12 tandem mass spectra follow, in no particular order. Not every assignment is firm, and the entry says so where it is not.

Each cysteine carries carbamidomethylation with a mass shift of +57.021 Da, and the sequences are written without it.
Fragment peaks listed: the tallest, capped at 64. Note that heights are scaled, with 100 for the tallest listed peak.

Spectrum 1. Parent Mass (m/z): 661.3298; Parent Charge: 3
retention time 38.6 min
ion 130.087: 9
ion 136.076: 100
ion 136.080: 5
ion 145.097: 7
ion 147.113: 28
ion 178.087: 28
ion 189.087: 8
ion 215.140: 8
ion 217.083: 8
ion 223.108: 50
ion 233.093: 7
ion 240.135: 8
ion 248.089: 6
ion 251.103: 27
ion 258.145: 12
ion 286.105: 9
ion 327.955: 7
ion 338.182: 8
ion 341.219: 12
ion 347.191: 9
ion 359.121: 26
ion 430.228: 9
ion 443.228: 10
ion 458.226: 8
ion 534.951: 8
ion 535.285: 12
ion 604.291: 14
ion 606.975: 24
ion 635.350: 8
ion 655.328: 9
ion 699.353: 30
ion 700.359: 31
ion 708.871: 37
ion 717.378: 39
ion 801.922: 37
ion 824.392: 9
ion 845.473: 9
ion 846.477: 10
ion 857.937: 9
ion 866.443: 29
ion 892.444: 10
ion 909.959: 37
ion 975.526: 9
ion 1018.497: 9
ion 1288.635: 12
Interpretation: YSESVKDAQEKLEQAEK
Certainty: confident, 99%
Intensity explained: 75%
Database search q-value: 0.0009
From protein: Tropomyosin beta chain (Tpm2, P58774)
Position in protein: 60-76
Stretches of unproven order: S4-V5, D7-E10, E13-Q14, A15-E16
Fragment matches: 147.11 y1, 347.19 y3, 604.29 y5, 717.38 y6, 845.47 y7, 1288.64 y11, 708.87 y12^2, 801.92 y14^2, 534.95 y14^3, 866.44 y15^2, 909.96 y16^2, 606.98 y16^3, 251.10 b2, 130.09 y1-NH3, 258.15 y2-H2O, 458.23 y4-NH3, 700.36 y6-NH3, 857.94 y15-NH3^2, 233.09 b2-H2O, 223.11 a2, 655.33 precursor-H2O^3, 189.09 internal SE-CO, 217.08 internal SE, 430.23 internal SVKD, 443.23 internal KDAQ, 136.08 immonium Y, 535.29 y14^3 iso1, 846.48 y7 iso1

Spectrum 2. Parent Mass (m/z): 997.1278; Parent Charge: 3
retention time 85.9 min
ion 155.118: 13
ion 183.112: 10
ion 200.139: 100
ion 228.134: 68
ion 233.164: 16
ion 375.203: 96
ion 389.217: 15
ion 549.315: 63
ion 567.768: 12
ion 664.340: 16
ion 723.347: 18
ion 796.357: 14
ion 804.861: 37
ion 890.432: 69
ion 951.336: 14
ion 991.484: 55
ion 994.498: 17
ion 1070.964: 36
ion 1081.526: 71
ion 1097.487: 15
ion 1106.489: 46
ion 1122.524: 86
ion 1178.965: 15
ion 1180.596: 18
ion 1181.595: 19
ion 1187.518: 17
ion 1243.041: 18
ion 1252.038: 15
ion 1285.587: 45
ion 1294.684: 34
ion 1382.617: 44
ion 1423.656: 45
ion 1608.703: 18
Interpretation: NIFLQYASTEVDGEHYMTPEDFVQR
Certainty: probable, 90%
Intensity explained: 60%
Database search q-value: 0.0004
From protein: Electrogenic aspartate/glutamate antiporter SLC25A12, mitochondrial (Slc25a12, Q8BH59)
Position in protein: 18-42
Stretches of unproven order: N1-I2, L4-Q5, Y6-D12, G13-H15, P19-E20, F22-R25
Fragment matches: 549.32 y4, 664.34 y5, 890.43 y7, 991.48 y8, 1122.52 y9, 1285.59 y10, 1608.70 y13, 804.86 y13^2, 1187.52 y20^2, 228.13 b2, 375.20 b3, 1243.04 y21-NH3^2, 200.14 a2, 389.22 internal FLQ

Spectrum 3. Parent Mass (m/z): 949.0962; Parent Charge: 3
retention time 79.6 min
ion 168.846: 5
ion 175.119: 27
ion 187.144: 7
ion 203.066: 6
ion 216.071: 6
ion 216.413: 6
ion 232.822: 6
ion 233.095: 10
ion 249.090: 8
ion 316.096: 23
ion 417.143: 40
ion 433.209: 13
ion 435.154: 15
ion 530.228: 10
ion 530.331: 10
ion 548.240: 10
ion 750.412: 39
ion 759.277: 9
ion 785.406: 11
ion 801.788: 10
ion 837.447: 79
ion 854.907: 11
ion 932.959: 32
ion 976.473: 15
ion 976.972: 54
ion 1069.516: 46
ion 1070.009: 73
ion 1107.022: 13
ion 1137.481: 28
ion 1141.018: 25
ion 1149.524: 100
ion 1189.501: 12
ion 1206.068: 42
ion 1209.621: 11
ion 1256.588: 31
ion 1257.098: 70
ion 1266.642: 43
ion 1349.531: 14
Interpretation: DSMTLCWSRPETDGGSDISGYIIER
Certainty: confident, 99%
Intensity explained: 83%
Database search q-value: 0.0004
From protein: Titin (Ttn, A2ASS6)
Position in protein: 27786-27810
Stretches of unproven order: D1-S2, P10-D13, G15-I18, G20-Y21, I22-E24
Fragment matches: 175.12 y1, 530.33 y4, 750.41 y6, 837.45 y7, 1209.62 y11, 1266.64 y12, 854.91 y16^2, 932.96 y17^2, 976.47 y18^2, 1069.52 y19^2, 1149.52 y20^2, 1206.07 y21^2, 1256.59 y22^2, 203.07 b2, 435.15 b4, 548.24 b5, 1137.48 b9, 1141.02 y20-NH3^2, 316.10 b3-H2O, 417.14 b4-H2O, 530.23 b5-H2O, 233.10 internal MT, 433.21 internal SMTL, 1070.01 y19^2 iso1, 1257.10 y22^2 iso1

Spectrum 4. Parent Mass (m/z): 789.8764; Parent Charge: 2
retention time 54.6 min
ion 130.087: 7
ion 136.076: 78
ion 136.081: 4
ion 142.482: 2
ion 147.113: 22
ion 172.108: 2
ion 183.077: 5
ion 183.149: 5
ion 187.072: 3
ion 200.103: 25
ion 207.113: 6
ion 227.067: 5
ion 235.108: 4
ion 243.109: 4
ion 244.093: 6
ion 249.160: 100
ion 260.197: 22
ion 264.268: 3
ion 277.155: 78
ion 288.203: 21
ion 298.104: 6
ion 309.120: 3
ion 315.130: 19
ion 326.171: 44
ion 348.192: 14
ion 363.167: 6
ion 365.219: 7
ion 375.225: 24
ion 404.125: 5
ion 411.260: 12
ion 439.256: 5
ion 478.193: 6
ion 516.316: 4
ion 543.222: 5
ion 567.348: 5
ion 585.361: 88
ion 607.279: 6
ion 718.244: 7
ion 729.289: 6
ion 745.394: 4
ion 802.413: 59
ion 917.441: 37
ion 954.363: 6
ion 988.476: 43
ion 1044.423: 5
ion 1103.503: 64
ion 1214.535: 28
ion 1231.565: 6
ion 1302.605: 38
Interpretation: LYAQDADGCPIDIK
Certainty: confident, 99%
Intensity explained: 88%
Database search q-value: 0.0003
From protein: Filamin-C (Flnc, Q8VHX6)
Position in protein: 705-718
Stretches of unproven order: L1-Y2, P10-I11
Fragment matches: 147.11 y1, 260.20 y2, 375.23 y3, 585.36 y5, 745.39 y6, 802.41 y7, 917.44 y8, 988.48 y9, 1103.50 y10, 1231.57 y11, 1302.61 y12, 277.16 b2, 348.19 b3, 130.09 y1-NH3, 567.35 y5-H2O, 1214.54 y11-NH3, 607.28 y11-H2O^2, 249.16 a2, 172.11 internal AQ-CO, 187.07 internal DA, 200.10 internal AQ, 207.11 internal YA-CO, 235.11 internal YA, 244.09 internal QD, 315.13 internal AQD, 326.17 internal PID, 363.17 internal YAQ, 404.13 internal ADGC, 439.26 internal PIDI, 478.19 internal YAQD, 136.08 immonium Y

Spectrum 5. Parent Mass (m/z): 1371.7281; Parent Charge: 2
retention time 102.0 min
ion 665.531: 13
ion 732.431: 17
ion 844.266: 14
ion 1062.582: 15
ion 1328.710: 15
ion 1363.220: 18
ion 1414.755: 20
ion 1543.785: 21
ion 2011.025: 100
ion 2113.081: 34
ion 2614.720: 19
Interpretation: IKIEFTPEQIEEFKEAFLLFDR
Certainty: possible, 60%
Runners-up: none of these (possible, 40%)
Fragment matches: 1414.76 y11, 1543.79 y12, 2011.03 y16, 732.43 b6, 1328.71 b11, 1363.22 precursor-NH3^2

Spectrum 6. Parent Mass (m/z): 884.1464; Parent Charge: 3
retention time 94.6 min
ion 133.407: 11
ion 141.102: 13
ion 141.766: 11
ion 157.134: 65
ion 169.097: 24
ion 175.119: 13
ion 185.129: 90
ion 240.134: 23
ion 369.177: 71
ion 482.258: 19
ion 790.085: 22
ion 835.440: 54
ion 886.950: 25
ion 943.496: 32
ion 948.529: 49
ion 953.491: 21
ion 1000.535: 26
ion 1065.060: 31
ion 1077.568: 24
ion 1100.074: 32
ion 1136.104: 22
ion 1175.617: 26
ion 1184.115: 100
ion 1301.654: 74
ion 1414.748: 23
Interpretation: ALVPAAELLDSGVISHELYQQLQR
Certainty: probable, 90%
Intensity explained: 84%
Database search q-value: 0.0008
From protein: Plectin (Plec, Q9QXS1)
Position in protein: 3123-3146
Stretches of unproven order: A1-L2, P4-A5, A6-L8, D10-V13, S15-H16, Y19-Q23
Fragment matches: 175.12 y1, 835.44 y6, 948.53 y7, 1077.57 y8, 1301.65 y10, 1414.75 y11, 886.95 y15^2, 943.50 y16^2, 1100.07 y19^2, 1184.12 y21^2, 185.13 b2, 1175.62 y21-NH3^2, 157.13 a2, 141.10 internal PA-CO, 169.10 internal PA, 240.13 internal PAA, 369.18 internal PAAE, 482.26 internal PAAEL

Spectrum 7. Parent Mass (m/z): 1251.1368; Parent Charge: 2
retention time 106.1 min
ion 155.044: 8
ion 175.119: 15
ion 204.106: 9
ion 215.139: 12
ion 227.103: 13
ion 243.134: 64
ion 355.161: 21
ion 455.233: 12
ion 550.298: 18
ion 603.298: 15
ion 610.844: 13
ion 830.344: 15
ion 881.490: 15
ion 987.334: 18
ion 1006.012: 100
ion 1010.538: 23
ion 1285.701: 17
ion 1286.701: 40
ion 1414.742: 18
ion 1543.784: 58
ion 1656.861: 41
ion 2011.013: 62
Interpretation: IEFTPEQIEEFKEAFLLFDR
Certainty: confident, 99%
Intensity explained: 79%
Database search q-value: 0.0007
From protein: Myosin light chain 3 (Myl3, P09542)
Position in protein: 53-72
Stretches of unproven order: I1-E2, F3-T4, P5-Q7, F11-K12, A14-L16, L17-D19
Fragment matches: 175.12 y1, 550.30 y4, 881.49 y7, 1010.54 y8, 1285.70 y10, 1414.74 y11, 1543.78 y12, 1656.86 y13, 2011.01 y16, 1006.01 y16^2, 243.13 b2, 215.14 a2, 227.10 internal PE, 355.16 internal PEQ

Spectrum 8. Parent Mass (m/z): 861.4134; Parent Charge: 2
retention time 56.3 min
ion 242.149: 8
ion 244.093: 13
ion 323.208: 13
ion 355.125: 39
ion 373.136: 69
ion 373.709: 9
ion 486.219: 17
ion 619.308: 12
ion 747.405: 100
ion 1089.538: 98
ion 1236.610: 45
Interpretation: EDQIFPMNPPKYDK
Certainty: probable, 90%
Intensity explained: 95%
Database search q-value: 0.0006
From protein: Myosin-2 (Myh2, G3UW82)
Position in protein: 74-87
Stretches of unproven order: E1-Q3, P6-N8, P9-K14
Fragment matches: 747.41 y6, 1089.54 y9, 1236.61 y10, 373.14 b3, 486.22 b4, 355.13 b3-H2O, 242.15 internal QI, 244.09 internal DQ, 323.21 internal PPK

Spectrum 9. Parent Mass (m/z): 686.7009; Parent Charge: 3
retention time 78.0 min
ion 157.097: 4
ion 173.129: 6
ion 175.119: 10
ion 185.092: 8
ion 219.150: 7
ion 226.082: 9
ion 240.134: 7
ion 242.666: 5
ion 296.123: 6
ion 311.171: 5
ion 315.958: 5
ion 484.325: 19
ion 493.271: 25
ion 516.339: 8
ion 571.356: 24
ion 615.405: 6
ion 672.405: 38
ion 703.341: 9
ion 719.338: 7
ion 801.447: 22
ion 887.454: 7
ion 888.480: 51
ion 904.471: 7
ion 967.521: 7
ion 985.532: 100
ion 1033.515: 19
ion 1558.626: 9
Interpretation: VFAENAAGLSLPSETSPLVR
Certainty: probable, 90%
Intensity explained: 76%
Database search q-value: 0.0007
From protein: Titin (Ttn, A2ASS6)
Position in protein: 27846-27865
Stretches of unproven order: V1-A7, G8-L11, P17-V19
Fragment matches: 175.12 y1, 484.33 y4, 242.67 y4^2, 571.36 y5, 672.41 y6, 801.45 y7, 888.48 y8, 985.53 y9, 493.27 y9^2, 703.34 b7, 967.52 y9-H2O, 219.15 a2, 157.10 internal PS-CO, 185.09 internal PS

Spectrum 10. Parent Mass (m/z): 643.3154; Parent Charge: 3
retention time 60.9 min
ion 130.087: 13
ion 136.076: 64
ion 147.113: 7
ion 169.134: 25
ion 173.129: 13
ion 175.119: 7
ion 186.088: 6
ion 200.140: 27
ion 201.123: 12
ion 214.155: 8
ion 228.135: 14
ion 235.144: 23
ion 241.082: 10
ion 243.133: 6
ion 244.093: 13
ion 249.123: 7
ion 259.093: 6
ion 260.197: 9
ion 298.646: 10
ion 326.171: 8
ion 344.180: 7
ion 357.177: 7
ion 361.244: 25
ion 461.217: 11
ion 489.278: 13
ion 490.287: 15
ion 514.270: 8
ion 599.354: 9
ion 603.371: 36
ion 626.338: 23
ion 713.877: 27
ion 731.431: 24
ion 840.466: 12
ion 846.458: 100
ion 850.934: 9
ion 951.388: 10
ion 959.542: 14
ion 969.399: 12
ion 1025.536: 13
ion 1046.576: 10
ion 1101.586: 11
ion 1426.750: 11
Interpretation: M[Oxidation]KNAYEESLDQLETLK
Certainty: confident, 99%
Intensity explained: 63%
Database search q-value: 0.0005
From protein: Myosin-2 (Myh2, G3UW82)
Position in protein: 1491-1506
Stretches of unproven order: M1-A4, Y5-E7
Fragment matches: 147.11 y1, 260.20 y2, 361.24 y3, 490.29 y4, 603.37 y5, 731.43 y6, 846.46 y7, 959.54 y8, 1046.58 y9, 461.22 b4, 969.40 b8, 130.09 y1-NH3, 951.39 b8-H2O, 173.13 internal SL-CO, 186.09 internal NA, 201.12 internal SL, 241.08 internal EE-H2O, 243.13 internal LE, 244.09 internal DQ, 259.09 internal EE, 326.17 internal LET-H2O, 344.18 internal LET, 357.18 internal LDQ, 136.08 immonium Y

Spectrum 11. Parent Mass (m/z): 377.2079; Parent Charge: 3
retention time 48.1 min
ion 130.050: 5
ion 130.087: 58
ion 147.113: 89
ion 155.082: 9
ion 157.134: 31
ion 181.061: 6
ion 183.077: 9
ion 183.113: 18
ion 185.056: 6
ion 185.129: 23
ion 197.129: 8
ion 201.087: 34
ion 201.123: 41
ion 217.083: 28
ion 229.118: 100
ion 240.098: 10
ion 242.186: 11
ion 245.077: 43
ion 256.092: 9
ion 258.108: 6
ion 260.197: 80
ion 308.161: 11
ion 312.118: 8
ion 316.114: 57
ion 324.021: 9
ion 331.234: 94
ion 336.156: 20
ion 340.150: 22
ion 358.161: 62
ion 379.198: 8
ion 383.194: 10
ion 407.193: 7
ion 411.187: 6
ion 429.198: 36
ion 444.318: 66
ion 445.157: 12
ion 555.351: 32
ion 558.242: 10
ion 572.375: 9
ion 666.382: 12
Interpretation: LDEAEQLALK
Certainty: possible, 50%
Runners-up: LDEAEQIALK (possible, 50%)
Fragment matches for the leading candidate: 147.11 y1, 260.20 y2, 331.23 y3, 444.32 y4, 572.38 y5, 229.12 b2, 358.16 b3, 429.20 b4, 558.24 b5, 130.09 y1-NH3, 242.19 y2-H2O, 555.35 y5-NH3, 340.15 b3-H2O, 411.19 b4-H2O, 201.12 a2, 157.13 internal LA-CO, 183.08 internal EA-H2O, 185.13 internal LA, 201.09 internal EA, 217.08 internal DE-CO, 240.10 internal EQ-H2O, 245.08 internal DE, 258.11 internal EQ, 316.11 internal DEA, 445.16 internal DEAE

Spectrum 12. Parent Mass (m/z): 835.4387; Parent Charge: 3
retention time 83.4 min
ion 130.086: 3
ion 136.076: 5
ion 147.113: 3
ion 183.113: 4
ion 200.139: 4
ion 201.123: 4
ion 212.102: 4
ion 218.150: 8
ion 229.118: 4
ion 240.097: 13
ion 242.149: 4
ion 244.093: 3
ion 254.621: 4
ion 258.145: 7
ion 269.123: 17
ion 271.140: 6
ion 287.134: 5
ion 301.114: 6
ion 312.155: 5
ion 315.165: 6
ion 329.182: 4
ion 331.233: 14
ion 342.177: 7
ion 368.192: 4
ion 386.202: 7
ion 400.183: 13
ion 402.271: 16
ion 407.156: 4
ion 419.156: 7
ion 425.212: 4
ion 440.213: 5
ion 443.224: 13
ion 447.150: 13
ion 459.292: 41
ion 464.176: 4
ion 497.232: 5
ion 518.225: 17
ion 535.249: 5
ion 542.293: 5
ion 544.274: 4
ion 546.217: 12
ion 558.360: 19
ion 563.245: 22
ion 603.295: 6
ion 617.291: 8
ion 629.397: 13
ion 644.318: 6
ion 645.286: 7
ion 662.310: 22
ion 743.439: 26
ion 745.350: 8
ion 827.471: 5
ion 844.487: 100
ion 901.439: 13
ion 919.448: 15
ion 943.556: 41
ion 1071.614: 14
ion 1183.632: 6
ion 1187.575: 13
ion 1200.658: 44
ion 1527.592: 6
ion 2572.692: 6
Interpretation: VGNEYVTKGQNVQQVTNSVGALAK
Certainty: probable, 90%
Intensity explained: 36%
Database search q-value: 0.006
From protein: Myosin, heavy polypeptide 13, skeletal muscle (Myh13, B1AR69)
Position in protein: 408-431
Stretches of unproven order: V1-N3, T7-S18
Fragment matches: 147.11 y1, 218.15 y2, 331.23 y3, 402.27 y4, 459.29 y5, 558.36 y6, 271.14 b3, 400.18 b4, 563.25 b5, 662.31 b6, 130.09 y1-NH3, 200.14 y2-H2O, 201.12 y2-NH3, 546.22 b5-NH3, 645.29 b6-NH3, 745.35 b7-H2O, 535.25 a5, 242.15 internal GAL, 301.11 internal GNE, 315.17 internal VTN, 329.18 internal QVT, 342.18 internal QNV, 407.16 internal NEY, 443.22 internal QVTN, 464.18 internal GNEY, 136.08 immonium Y

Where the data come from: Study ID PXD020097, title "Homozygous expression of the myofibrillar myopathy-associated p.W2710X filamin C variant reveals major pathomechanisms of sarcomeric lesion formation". Source organism: Mus musculus. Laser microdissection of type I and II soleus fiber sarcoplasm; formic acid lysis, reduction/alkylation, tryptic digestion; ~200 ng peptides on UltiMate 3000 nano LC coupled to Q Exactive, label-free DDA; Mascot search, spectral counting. The digestion used trypsin. The mass spectrometer used for acquisition was Q Exactive.